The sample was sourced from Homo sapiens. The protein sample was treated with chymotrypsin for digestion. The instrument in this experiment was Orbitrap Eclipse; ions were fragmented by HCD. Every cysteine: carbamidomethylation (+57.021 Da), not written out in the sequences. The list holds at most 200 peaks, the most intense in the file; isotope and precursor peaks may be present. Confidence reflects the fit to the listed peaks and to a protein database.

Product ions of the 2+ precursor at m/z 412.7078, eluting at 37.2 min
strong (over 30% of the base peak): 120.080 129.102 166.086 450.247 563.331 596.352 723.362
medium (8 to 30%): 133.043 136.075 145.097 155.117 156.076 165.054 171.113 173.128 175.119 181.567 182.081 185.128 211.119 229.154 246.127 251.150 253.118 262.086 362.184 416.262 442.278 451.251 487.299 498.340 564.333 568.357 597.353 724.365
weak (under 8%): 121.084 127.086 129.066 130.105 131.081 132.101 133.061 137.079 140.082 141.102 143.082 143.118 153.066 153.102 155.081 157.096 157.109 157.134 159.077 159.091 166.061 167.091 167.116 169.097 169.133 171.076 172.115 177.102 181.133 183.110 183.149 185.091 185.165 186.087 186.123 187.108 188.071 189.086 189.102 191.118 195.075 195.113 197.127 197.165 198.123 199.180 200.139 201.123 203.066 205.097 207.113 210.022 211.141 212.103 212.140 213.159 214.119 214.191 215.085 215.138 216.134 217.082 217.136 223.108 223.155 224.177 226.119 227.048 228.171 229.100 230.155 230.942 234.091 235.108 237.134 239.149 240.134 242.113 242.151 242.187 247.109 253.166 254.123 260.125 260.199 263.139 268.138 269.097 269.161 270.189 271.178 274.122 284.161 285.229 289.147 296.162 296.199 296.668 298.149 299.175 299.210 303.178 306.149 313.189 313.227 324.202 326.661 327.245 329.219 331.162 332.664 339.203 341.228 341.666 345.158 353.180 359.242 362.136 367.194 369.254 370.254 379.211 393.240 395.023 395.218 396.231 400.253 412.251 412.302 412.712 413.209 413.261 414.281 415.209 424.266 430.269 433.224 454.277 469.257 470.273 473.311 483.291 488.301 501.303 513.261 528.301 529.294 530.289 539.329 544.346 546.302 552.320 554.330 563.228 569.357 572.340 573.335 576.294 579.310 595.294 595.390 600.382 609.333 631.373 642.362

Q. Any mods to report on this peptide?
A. Nope.

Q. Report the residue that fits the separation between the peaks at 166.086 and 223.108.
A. The separation is 57.022, consistent with glycine (G) at residue mass 57.021.

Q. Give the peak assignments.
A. 166.086: y1+, 223.108: y2+, 379.211: y3+, 450.247: y4+, 563.331: y5+, 723.362: y6+, 362.184: y6++, 262.086: b2+, 205.097: y2-H2O+, 433.224: y4-NH3+, 546.302: y5-NH3+, 234.091: a2+, 412.712: precursor++, 341.228: int. LAR, 345.158: int. CLA, 120.080: F immonium, 133.043: C(cam) immonium, 121.084: F immonium iso1, 167.091: y1+ iso1, 451.251: y4+ iso1, 564.333: y5+ iso1, 724.365: y6+ iso1

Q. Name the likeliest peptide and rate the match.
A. TCLARGF
Certainty: 99%

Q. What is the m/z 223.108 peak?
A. Identity of m/z 223.108: y2+ - the last 2 residues (GF), charge 1+.

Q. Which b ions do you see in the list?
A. b2.

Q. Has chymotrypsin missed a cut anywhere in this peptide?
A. missed=1; after L3.

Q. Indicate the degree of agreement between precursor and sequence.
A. Taking 412.7078 as the calculated m/z, the error equals 0.0 ppm.